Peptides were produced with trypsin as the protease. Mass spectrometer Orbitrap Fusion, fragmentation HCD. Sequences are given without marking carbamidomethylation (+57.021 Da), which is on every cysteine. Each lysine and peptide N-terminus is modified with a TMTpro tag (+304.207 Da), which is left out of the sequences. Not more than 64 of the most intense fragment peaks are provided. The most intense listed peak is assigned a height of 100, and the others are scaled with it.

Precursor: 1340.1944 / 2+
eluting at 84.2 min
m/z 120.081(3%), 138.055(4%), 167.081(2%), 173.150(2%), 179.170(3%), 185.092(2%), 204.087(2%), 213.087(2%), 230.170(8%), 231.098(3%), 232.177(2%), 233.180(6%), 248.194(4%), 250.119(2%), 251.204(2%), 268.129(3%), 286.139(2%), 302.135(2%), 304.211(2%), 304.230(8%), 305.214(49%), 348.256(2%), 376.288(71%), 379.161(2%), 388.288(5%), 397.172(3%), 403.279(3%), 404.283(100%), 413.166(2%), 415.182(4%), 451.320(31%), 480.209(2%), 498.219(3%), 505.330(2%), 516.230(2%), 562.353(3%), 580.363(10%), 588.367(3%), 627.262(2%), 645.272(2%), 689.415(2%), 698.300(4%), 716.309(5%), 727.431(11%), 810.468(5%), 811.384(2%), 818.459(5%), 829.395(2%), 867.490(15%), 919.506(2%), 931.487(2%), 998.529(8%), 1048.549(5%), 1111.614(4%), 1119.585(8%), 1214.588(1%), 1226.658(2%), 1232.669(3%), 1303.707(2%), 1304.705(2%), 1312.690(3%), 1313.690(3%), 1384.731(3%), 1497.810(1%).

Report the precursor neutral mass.
A neutral mass of 2678.374 Da follows from (m/z − 1.00728) × 2.

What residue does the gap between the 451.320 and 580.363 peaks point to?
A residue mass of 129.043, that of glutamate (E), matches the observed gap of 129.043.

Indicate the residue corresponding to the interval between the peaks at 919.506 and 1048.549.
The spacing of 129.043 matches glutamate (E), whose residue mass is 129.043.

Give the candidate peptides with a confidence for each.
VPSTETEALASNLMGM[Oxidation]FEK
Reliability: fairly high, 95%
Also possible: VPSTETEALASNLM[Oxidation]GMFEK, very low, 5%

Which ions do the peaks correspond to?
120.08 = immonium F, 167.08 = int(PS-H2O), 185.09 = int(PS), 213.09 = int(TE-H2O), 231.10 = int(TE), 268.13 = int(PST-H2O), 286.14 = int(PST), 302.14 = int(TEA), 305.21 = tag ion, 376.29 = a1+, 404.28 = b1+, 415.18 = int(PSTE), 451.32 = y1+, 516.23 = int(PSTET), 562.35 = y2-H2O+, 580.36 = y2+, 588.37 = b3+, 645.27 = int(PSTETE), 689.42 = b4+, 727.43 = y3+, 810.47 = y4-CH4SO+, 818.46 = b5+, 867.49 = y5-CH4SO+, 919.51 = b6+, 931.49 = y5+, 998.53 = y6-CH4SO+, 1048.55 = b7+, 1111.61 = y7-CH4SO+, 1119.59 = b8+, 1232.67 = b9+, 1303.71 = b10+, 1304.71 = b10+ iso1, 1312.69 = y9-CH4SO+, 1313.69 = y9-CH4SO+ iso1

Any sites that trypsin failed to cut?
Missed sites: 0.

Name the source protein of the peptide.
Rab GDP dissociation inhibitor alpha (Gdi1, P50398), residues 119 to 137.